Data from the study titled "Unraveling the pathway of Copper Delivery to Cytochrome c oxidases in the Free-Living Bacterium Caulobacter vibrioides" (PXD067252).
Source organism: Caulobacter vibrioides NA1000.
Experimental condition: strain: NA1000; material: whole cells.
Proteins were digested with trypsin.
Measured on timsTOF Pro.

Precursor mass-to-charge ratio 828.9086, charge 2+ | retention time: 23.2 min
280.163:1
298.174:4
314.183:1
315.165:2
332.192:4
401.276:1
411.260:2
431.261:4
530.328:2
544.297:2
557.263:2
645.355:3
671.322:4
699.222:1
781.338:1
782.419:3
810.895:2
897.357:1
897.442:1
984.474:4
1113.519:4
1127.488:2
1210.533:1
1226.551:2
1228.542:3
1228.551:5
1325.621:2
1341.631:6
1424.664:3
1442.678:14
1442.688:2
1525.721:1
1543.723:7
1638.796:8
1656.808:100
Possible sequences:
1. ITTIDESDHDVVQGK | 99%
Elemental formula: C69H113N19O28; Calculated monoisotopic mass: 1655.8002 Da; Precursor mass error: +1.4 ppm; Intensity explained: 89%; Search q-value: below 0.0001; Organism: Caulobacter vibrioides; Neutral mass: 1655.803 Da
Peak assignments:
280.163:1 "?"
298.174:4 "b3-H2O"
314.183:1 "y3-H2O"
315.165:2 "y3-NH3"
332.192:4 "y3"
401.276:1 "?"
411.260:2 "b4-H2O"
431.261:4 "y4"
530.328:2 "y5"
544.297:2 "b5"
557.263:2 "y10 2+"
645.355:3 "y6"
671.322:4 "y12 2+"
699.222:1 "?"
781.338:1 "?"
782.419:3 "y7"
810.895:2 "?"
897.357:1 "?"
897.442:1 "y8"
984.474:4 "y9"
1113.519:4 "y10"
1127.488:2 "b10"
1210.533:1 "y11-H2O"
1226.551:2 "b11"
1228.542:3 "y11"
1228.551:5 "?"
1325.621:2 "b12"
1341.631:6 "y12"
1424.664:3 "y13-H2O"
1442.678:14 "y13"
1442.688:2 "?"
1525.721:1 "y14-H2O"
1543.723:7 "y14"
1638.796:8 "?"
1656.808:100 "precursor"